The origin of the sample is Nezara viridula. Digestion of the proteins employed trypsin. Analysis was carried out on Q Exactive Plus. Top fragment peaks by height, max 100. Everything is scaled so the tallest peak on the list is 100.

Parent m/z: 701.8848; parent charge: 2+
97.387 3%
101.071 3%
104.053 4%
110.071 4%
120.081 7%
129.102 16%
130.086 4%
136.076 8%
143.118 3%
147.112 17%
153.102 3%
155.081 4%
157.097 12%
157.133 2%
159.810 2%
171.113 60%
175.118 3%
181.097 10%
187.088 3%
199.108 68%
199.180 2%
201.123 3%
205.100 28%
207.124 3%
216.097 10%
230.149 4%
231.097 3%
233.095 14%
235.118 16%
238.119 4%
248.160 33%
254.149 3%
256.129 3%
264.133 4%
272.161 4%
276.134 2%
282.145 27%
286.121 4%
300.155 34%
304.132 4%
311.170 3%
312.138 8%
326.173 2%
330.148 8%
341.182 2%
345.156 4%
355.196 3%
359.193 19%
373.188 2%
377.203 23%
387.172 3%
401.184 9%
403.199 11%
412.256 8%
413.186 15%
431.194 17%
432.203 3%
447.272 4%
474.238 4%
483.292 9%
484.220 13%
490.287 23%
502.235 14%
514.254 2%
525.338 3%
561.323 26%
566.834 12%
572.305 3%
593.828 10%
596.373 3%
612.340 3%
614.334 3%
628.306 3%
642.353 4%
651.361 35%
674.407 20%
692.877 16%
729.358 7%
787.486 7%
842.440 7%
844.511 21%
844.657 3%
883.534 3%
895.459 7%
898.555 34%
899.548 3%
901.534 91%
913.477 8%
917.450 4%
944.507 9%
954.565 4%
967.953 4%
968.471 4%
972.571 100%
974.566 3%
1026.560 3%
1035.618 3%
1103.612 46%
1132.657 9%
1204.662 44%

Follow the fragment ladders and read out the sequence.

Precursor neutral mass is 1401.755 Da (m/z 701.8848, charge state 2+).

y series, read from the C-terminus, starting from water plus a proton (19.018):
y1 147.112: +128.094 = K
y2 248.160: +101.048 = T
y3 377.203: +129.043 = E
y4 490.287: +113.084 = L/I
y5 561.323: +71.036 = A
y6 674.407: +113.084 = L/I
y7 787.486: +113.079 = L/I
y8 844.511: +57.025 = G
y9 901.534: +57.023 = G
y10 972.571: +71.037 = A
y11 1103.612: +131.041 = M
y12 1204.662: +101.050 = T
Remaining mass between the last y ion and MH+: 198.10 = a gap consistent with P + T

The b series is read from the N-terminus and starts from a proton (1.007):
b2 199.108: +198.101 = a gap consistent with P + T
b3 300.155: +101.047 = T
b4 431.194: +131.039 = M
b5 502.235: +71.041 = A
b 729.358: +227.123 = a gap consistent with A + R, or L/I + N, or Q + V
b 842.440: +113.082 = L/I
b 913.477: +71.037 = A
b 1026.560: +113.083 = L/I
Taking water and the last b ion from MH+ leaves 358.19 = a gap of unknown composition

Partial sequence: <gap 198.101>TMAGGLLALETK. Mass does not tell L from I, so L stands for either.

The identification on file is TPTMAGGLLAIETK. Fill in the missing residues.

TP weighs 198.100, for the gap of 198.101.
Its calculated mass is 1401.754 Da, and the precursor gives 1401.755.

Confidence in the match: 99%
Explained peaks: 104.05 (imm M) | 129.10 (y1-H2O) | 130.09 (y1-NH3) | 147.11 (y1) | 171.11 (a2) | 181.10 (b2-H2O) | 199.11 (b2) | 205.10 (int TM-CO) | 230.15 (y2-H2O) | 231.10 (int ET) | 233.10 (int TM) | 248.16 (y2) | 272.16 (a3) | 282.15 (b3-H2O) | 286.12 (int TMA-H2O) | 300.16 (b3) | 304.13 (int TMA) | 312.14 (int PTM-H2O) | 330.15 (int PTM) | 359.19 (y3-H2O) | 377.20 (y3) | 401.18 (int PTMA) | 403.20 (a4) | 413.19 (b4-H2O) | 431.19 (b4) | 474.24 (a5) | 484.22 (b5-H2O) | 490.29 (y4) | 502.24 (b5) | 561.32 (y5) | 593.83 (y12-H2O(2+)) | 642.35 (y13-H2O(2+)) | 651.36 (y13(2+)) | 674.41 (y6) | 692.88 (prec-H2O(2+)) | 729.36 (b8) | 787.49 (y7) | 842.44 (b9) | 844.51 (y8) | 901.53 (y9) | 913.48 (b10) | 954.57 (y10-H2O) | 972.57 (y10) | 1026.56 (b11) | 1103.61 (y11) | 1204.66 (y12)